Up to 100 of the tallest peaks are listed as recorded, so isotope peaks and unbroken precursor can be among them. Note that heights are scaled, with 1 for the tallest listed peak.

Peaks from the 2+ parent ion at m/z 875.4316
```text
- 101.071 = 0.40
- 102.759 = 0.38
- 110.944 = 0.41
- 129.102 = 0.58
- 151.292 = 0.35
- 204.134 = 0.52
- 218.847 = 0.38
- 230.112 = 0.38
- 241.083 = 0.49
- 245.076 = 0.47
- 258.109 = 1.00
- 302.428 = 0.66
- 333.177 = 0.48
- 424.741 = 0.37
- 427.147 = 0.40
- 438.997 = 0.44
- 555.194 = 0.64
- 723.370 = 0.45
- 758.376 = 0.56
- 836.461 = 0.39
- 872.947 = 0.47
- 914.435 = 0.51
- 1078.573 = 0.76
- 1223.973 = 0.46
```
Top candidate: QEADEVEILSGVFEGK
Conf.: 0.90
Other contenders: none
Modified residues: none
Chemical formula: C76H120N18O29
Explained intensity: 53%
Bond coverage: 6 of 15
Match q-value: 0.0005
Order not fixed by the main ion series: Q1-E2, A3-V6, E7-I8, S10-F13, G15-K16
Ions assigned: 101.071 (a1) | 129.102 (y1-H2O) | 204.134 (y2) | 230.112 (a2) | 241.083 (b2-NH3) | 245.076 (int DE) | 258.109 (b2) | 333.177 (y3) | 427.147 (b4-NH3) | 723.370 (y7) | 836.461 (y8) | 1078.573 (y10)

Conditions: Enzymatic digestion was performed using trypsin. Source instrument: Orbitrap Fusion. Charge deconvolution was applied to those fragments whose charge was readable.